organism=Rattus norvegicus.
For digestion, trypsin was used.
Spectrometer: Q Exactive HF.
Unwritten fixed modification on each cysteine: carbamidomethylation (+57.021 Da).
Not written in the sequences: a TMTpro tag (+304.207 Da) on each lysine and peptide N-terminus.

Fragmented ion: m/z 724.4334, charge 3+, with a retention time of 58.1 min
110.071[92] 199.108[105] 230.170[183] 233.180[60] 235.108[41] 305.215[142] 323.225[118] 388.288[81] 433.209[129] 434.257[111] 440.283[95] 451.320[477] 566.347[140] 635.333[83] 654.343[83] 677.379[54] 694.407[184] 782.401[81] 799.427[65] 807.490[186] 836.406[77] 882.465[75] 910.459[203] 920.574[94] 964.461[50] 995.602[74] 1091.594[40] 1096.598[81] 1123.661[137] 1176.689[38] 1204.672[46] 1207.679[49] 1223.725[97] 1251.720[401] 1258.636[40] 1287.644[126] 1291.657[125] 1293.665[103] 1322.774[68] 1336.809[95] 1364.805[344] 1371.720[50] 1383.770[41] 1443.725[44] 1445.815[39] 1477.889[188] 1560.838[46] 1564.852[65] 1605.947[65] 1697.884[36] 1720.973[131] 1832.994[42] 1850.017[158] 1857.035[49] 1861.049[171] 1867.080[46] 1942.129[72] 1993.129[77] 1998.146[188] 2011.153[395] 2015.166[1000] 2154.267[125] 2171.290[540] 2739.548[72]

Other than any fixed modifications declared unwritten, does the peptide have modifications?
No reportable modification.

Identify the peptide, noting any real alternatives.
  EKEQQLLQDK [high]

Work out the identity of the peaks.
305.215 = tag ion, 434.257 = b1, 451.320 = y1, 566.347 = y2, 677.379 = y3-NH3, 694.407 = y3, 807.490 = y4, 920.574 = y5, 995.602 = b3, 1123.661 = b4, 1176.689 = y7, 1223.725 = a5, 1251.720 = b5, 1336.809 = a6, 1364.805 = b6, 1477.889 = b7, 1605.947 = b8, 1720.973 = b9, 2171.290 = p

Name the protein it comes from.
PNN interacting serine and arginine rich protein (Pnisr, F1MAQ8), residues 430 to 439 (other genes whose proteins hold it: 2).